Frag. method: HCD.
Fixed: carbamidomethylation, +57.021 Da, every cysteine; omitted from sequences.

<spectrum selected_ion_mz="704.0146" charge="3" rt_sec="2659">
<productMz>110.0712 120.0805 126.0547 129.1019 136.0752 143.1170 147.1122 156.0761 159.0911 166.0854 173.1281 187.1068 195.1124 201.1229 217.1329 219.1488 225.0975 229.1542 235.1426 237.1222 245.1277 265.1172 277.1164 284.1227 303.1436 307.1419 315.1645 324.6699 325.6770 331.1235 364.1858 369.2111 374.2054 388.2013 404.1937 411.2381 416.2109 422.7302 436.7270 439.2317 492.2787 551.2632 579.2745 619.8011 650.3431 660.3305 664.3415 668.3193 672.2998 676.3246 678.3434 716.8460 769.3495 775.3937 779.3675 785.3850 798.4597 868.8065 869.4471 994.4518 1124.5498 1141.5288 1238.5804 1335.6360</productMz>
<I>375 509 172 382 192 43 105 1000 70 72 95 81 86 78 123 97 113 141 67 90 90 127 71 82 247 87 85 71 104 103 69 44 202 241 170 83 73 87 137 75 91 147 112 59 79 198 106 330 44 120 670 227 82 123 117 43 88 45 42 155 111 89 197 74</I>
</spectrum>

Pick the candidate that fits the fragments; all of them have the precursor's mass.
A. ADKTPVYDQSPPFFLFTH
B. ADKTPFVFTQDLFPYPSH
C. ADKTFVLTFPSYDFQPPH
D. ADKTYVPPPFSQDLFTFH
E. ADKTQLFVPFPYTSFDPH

D. Per candidate, the matched b and y ions number 9 for A, 5 for B, 3 for C, 19 for D and 3 for E.

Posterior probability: 99%
Ion assignments:
y1	156.0761
b6	678.3434
imm(F)	120.0805
imm(H)	110.0712
y11 2+	668.3193
y2	303.1436
b7 2+	388.2013
y12 2+	716.8460
b6-H2O	660.3305
y10	1238.5804
imm(Y)	136.0752
y3	404.1937
y8	994.4518
y4	551.2632
b8 2+	436.7270
int(TY)	265.1172
int(PF-CO)	217.1329
b7	775.3937
y6	779.3675
b5	579.2745
y5	664.3415
int(SQD)	331.1235
int(KTYV)	492.2787
int(PF)	245.1277
int(TY-CO)	237.1222
y9	1141.5288
int(PP)	195.1124
b3	315.1645
int(PPPF)	439.2317
y11	1335.6360
b4	416.2109
int(TYV)	364.1858
int(PPFSQD)	672.2998